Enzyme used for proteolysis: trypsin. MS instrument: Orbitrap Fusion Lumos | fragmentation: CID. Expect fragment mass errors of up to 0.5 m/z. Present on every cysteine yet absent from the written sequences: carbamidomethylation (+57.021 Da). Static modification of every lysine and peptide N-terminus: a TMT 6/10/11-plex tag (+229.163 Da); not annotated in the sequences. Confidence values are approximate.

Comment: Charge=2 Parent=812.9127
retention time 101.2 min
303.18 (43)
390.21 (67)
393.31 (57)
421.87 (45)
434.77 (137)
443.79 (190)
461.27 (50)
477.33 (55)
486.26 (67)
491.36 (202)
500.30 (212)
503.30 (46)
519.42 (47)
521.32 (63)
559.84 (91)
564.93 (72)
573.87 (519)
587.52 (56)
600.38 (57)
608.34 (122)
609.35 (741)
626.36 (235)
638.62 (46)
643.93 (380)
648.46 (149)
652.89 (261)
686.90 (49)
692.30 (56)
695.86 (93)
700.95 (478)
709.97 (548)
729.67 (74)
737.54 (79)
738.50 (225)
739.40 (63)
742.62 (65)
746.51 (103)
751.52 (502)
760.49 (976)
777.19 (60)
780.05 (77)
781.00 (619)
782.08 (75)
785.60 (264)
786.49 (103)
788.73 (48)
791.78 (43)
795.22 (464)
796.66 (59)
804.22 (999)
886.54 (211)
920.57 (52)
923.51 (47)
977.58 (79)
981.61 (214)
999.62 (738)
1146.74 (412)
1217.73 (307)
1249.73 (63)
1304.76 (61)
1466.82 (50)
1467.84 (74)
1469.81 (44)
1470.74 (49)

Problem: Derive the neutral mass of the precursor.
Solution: The calculation (m/z − 1.00728) × 2 returns 1623.811 Da.

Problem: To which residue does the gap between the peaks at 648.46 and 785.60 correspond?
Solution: The interval measures 137.14 and matches histidine (H), residue mass 137.06.

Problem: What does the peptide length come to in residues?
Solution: It contains 13 residues.

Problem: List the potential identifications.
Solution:
- FAAEHTIFASNTS - 99%

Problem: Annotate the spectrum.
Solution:
  303.18 y3-H2O
  390.21 y4-H2O
  434.77 b6-H2O++
  443.79 b6++
  461.27 y5-H2O
  491.36 a3
  500.30 b7++
  519.42 b3
  573.87 b8++
  608.34 y6-H2O
  609.35 y6-NH3 or b9++
  626.36 y6
  648.46 b4
  652.89 b10++
  709.97 b11++
  760.49 b12++
  785.60 b5
  786.49 b5 iso1
  804.22 precursor-H2O++
  886.54 b6
  977.58 y9
  981.61 b7-H2O
  999.62 b7
  1146.74 b8
  1217.73 b9
  1304.76 b10

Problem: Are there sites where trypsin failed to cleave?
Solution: No missed sites.

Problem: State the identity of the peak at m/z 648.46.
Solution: m/z 648.46: b4, the first 4 residues (FAAE), charge 1+.

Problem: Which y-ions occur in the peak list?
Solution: y6 and y9.

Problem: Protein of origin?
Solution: Hydroxyacyl-coenzyme A dehydrogenase, mitochondrial (HADH, Q16836), residues 137 to 149.